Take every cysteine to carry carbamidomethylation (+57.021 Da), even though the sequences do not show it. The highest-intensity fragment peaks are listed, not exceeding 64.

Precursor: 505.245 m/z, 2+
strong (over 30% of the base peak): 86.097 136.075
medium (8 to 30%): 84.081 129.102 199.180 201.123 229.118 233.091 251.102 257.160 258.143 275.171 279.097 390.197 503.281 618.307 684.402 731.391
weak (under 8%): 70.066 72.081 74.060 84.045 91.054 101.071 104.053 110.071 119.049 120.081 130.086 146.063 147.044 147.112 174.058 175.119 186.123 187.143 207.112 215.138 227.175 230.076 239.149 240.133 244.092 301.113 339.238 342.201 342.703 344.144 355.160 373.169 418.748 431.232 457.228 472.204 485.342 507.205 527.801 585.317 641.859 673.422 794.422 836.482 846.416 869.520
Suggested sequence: YDIDIDQK - almost certain, 99%
Monoisotopic mass: 1008.4764 Da | Explained intensity: 73% | Cleavages seen: 7 of 7 | From protein: Putative glucokinase-2 (EMI2, Q04409) | Location: 305-312 | Observed mass: 1008.475 Da | Order not fixed by the main ion series: none
Marked peaks: 84.045 = imm Q-NH3 | 84.081 = imm K-NH3 | 86.097 = imm L/I | 101.071 = imm Q | 129.102 = y1-H2O | 130.086 = y1-NH3 | 136.075 = imm Y | 147.112 = y1 | 201.123 = internal DI-CO | 229.118 = internal DI | 244.092 = internal DQ | 251.102 = a2 | 257.160 = y2-H2O | 258.143 = y2-NH3 | 275.171 = y2 | 279.097 = b2 | 342.201 = internal IDI | 344.144 = internal DID | 373.169 = y3-NH3 | 390.197 = y3 | 457.228 = internal DIDI | 472.204 = internal DIDQ | 503.281 = y4 | 507.205 = b4 | 618.307 = y5 | 731.391 = y6 | 846.416 = y7

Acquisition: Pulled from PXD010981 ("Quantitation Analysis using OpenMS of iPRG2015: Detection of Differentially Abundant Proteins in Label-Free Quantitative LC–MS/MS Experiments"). The sample was sourced from Saccharomyces cerevisiae. Protein digestion was performed with trypsin. The fragmentation method was HCD, and the measurements were made on Q Exactive.